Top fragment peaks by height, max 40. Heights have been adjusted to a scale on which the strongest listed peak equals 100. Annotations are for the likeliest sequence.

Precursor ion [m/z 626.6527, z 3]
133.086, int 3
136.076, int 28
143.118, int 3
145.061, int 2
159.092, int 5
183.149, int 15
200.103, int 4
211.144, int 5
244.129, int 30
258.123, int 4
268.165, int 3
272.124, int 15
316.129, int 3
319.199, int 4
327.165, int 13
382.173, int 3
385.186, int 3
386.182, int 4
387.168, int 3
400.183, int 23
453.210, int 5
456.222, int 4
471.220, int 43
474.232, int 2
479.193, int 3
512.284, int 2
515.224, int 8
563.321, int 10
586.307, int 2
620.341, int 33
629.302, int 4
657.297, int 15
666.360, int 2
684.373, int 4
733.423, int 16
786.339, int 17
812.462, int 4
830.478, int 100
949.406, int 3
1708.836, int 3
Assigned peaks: 136.076 Y immonium | 145.061 a(1) | 159.092 W immonium | 183.149 internal-PL-CO | 200.103 internal-QA | 211.144 internal-PL | 244.129 a(2) | 258.123 internal-AW | 268.165 internal-PLG | 272.124 b(2) | 316.129 internal-WE | 319.199 y(3) | 382.173 b(3)-H2O | 386.182 internal-QAW | 387.168 internal-AWE | 400.183 b(3) | 453.210 b(4)-H2O | 471.220 b(4) | 479.193 internal-WEY | 512.284 internal-PLGPF | 515.224 internal-QAWE | 563.321 y(5) | 620.341 y(6) | 629.302 a(5) | 657.297 b(5) | 733.423 y(7) | 786.339 b(6) | 812.462 y(8)-H2O | 830.478 y(8) | 949.406 b(7)
Assignment: (cam)-DVQAWEYVPLGPFTAK [likely, 75%]

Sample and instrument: The sample was obtained from Verticillium dahliae JR2. The sample: strain: JR2; material: mycelium; medium: simulated xylem medium; time: 2 days; extract: GFP pull-down eluate. Enzyme: trypsin. Analysis was carried out on Q Exactive HF. These are deconvoluted peaks, so an ion of higher charge, the precursor included, can appear at its 1+ m/z.